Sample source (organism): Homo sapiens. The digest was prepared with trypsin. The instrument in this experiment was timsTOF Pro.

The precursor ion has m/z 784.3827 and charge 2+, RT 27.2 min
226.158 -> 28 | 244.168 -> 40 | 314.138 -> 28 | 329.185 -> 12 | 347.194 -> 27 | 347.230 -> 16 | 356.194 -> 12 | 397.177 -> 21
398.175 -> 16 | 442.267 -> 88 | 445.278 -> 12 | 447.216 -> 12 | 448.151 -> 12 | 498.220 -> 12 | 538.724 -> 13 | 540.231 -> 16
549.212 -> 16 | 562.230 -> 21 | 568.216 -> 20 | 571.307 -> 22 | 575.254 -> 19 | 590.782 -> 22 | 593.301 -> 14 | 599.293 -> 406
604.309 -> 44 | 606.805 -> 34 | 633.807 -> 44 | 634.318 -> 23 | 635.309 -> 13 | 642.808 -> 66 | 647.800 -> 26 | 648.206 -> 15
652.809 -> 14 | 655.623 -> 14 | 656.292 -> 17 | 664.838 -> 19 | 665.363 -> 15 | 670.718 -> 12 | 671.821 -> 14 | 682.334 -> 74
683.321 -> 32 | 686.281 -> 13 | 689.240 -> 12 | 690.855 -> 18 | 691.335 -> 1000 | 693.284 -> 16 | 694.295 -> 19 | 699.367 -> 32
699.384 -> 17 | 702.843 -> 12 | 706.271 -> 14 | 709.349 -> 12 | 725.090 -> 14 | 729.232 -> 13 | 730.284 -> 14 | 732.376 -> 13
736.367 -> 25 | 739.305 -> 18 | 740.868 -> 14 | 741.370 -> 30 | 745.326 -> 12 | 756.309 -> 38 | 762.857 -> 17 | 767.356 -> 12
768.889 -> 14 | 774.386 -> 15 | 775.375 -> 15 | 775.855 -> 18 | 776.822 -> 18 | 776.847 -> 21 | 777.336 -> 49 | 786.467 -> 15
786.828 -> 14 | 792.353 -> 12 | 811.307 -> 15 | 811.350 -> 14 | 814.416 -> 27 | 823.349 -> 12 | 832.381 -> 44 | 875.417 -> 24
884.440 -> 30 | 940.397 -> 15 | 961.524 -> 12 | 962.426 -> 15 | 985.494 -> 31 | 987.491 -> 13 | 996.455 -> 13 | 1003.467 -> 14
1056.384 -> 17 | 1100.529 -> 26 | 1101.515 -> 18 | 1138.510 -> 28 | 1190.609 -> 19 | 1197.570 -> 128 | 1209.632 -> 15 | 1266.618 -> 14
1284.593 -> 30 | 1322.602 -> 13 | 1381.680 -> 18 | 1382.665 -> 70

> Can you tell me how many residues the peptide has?
It has 15 residues.

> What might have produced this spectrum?
SVPSPDTANQEPTPK
Est. probability: 99%

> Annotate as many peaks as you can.
- 244.168: y2
- 442.267: y4
- 571.307: y5
- 699.367: y6
- 884.440: y8
- 985.494: y9
- 1100.529: y10
- 1197.570: y11
- 599.293: y11²⁺
- 1284.593: y12
- 642.808: y12²⁺
- 1381.680: y13
- 691.335: y13²⁺
- 740.868: y14²⁺
- 682.334: y6-NH3
- 590.782: y11-NH3²⁺
- 1266.618: y12-H2O
- 633.807: y12-H2O²⁺
- 775.375: precursor-H2O²⁺
- 498.220: PSPDT internal